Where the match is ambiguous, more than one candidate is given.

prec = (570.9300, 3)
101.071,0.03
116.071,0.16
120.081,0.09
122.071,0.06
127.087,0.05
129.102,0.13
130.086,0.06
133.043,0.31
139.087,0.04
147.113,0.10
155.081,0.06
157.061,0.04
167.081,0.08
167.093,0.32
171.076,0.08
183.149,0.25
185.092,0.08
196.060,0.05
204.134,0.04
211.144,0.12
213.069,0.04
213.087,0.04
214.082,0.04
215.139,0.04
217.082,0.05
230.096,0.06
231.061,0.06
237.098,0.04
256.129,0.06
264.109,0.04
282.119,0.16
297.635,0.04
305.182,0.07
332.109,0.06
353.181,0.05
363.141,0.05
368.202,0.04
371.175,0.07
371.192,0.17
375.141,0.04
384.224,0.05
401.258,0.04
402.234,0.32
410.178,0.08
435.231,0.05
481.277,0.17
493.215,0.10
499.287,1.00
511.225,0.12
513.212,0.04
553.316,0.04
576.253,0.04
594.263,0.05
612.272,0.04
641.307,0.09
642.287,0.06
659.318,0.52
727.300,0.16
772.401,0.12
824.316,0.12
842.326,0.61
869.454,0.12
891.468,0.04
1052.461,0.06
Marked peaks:
ion	m/z
immonium Q	101.07
y2-NH3++	116.07
int(PG-CO)	127.09
y1-H2O+	129.10
y1-NH3+	130.09
immonium C(cam)	133.04
y1+	147.11
int(PG)	155.08
a1+	167.09
int(PL-CO)	183.15
int(DP-CO)	185.09
int(PL)	211.14
int(DP)	213.09
int(TD)	217.08
int(DD)	231.06
int(PGT)	256.13
b2-H2O+	264.11
b2+	282.12
b5-H2O++	297.64
y3+	305.18
int(TDD)	332.11
int(PPGT)	353.18
int(PLC[+57.0215])	371.18
y4-H2O+	384.22
y4+	402.23
b3+	410.18
y8++	435.23
y5-H2O+	481.28
b4-H2O+	493.22
y5+	499.29
b4+	511.23
b5-H2O+	594.26
b5+	612.27
y6-H2O+	641.31
y6-NH3+	642.29
y6+	659.32
b6+	727.30
y7+	772.40
b7-H2O+	824.32
b7+	842.33
y8+	869.45
b9+	1052.46
Plausible peptides:
1. [+57.0215]-HSQTTDDPLC[+57.0215]PPGTK [65%]
Observed mass: 1709.768 Da

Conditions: The study's record names Homo sapiens and Mus musculus. Conditions of this sample: strain: HEp3; material: tumor xenograft; health: head and neck squamous cell carcinoma; tumor state: proliferative; extract: decellularized ECM-enriched insoluble fraction. Enzyme used for proteolysis: trypsin. Instrument = LTQ Orbitrap Velos.